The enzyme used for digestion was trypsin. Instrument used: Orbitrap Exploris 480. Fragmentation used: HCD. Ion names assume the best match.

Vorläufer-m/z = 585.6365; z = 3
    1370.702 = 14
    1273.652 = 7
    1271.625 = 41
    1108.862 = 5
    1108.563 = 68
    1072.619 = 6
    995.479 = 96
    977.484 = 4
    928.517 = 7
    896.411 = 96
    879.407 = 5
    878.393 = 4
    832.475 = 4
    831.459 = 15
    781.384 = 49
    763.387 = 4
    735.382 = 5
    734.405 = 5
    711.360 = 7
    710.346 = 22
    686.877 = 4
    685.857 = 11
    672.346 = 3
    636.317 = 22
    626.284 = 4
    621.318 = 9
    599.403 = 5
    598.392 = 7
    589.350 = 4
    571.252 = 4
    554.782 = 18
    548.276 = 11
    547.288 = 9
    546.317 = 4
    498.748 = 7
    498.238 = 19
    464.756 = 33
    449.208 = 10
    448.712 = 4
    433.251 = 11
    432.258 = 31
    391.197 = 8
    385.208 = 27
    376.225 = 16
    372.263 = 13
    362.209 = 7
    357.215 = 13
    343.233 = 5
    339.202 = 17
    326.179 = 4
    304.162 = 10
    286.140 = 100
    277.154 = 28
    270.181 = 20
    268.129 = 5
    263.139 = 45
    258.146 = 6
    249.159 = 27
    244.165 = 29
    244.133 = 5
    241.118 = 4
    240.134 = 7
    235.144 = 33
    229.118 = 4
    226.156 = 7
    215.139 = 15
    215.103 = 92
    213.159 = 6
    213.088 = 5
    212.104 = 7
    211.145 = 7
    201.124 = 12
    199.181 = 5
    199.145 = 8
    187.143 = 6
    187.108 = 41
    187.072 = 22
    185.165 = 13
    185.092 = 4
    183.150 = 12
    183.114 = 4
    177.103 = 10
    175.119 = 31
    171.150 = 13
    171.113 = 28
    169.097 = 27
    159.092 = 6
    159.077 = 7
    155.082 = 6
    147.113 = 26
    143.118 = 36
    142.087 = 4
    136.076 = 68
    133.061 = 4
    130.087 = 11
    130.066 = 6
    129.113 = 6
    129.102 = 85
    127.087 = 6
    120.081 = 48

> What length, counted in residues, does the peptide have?
It has 15 residues.

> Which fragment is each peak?
  175.119 y1
  304.162 y2
  432.258 y3
  547.288 y4
  710.346 y5
  781.384 y6
  391.197 y6++
  896.411 y7
  448.712 y7++
  995.479 y8
  498.238 y8++
  1108.563 y9
  554.782 y9++
  1271.625 y10
  636.317 y10++
  1370.702 y11
  685.857 y11++
  735.382 y12++
  215.103 b2
  286.140 b3
  385.208 b4
  878.393 y7-H2O
  268.129 b3-H2O
  187.108 a2
  258.146 a3
  357.215 a4
  143.118 int(AV-CO)
  159.077 int(DA-CO)
  171.113 int(AV)
  171.150 int(VV-CO)
  185.165 int(LV-CO)
  187.072 int(DA)
  199.145 int(VV)
  213.159 int(LV)
  235.144 int(VY-CO)
  249.159 int(YL-CO)
  263.139 int(VY)
  270.181 int(AVV)
  277.154 int(YL)
  362.209 int(VVY)
  376.225 int(VYL)
  129.113 immonium R
  136.076 immonium Y

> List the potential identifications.
VDAVVYLVDAYDKER (confidence 0.99)

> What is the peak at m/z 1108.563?
m/z 1108.563 is y9: the last 9 residues (LVDAYDKER), charge 1+.